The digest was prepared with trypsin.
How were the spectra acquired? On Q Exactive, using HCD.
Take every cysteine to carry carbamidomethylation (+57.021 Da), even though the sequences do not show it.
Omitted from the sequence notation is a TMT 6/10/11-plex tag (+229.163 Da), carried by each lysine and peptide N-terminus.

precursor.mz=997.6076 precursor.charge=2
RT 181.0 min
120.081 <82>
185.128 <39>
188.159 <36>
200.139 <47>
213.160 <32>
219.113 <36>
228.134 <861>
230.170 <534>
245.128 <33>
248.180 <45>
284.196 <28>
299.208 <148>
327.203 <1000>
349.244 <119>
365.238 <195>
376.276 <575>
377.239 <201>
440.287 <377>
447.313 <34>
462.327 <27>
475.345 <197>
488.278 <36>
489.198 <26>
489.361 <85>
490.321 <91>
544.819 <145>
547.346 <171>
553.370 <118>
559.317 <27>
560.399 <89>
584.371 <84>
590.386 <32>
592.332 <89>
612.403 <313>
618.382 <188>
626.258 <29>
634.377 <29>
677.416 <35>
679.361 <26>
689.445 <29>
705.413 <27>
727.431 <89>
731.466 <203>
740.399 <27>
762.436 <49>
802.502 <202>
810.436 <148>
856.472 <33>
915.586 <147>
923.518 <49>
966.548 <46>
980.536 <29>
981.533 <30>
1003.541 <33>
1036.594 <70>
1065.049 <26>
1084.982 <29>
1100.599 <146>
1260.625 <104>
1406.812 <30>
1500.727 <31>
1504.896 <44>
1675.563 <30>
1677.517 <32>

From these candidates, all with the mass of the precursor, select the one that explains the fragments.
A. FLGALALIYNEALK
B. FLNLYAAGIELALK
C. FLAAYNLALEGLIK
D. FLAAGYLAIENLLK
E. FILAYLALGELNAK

Option A: FLGALALIYNEALK. Matched ions (b and y): 13 for A, 6 for B, 5 for C, 6 for D and 5 for E.

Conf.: secure
Marked peaks: 376.276 -> y1, 230.170 -> whole tag, 731.466 -> b5, 802.502 -> b6, 377.239 -> b1, 618.382 -> b4, 547.346 -> b3, 915.586 -> b7, 349.244 -> a1, 490.321 -> b2, 560.399 -> y3, 489.361 -> y2, 120.081 -> Imm-F, 966.548 -> y6, 1504.896 -> y12, 590.386 -> a4, 689.445 -> y4, 462.327 -> a2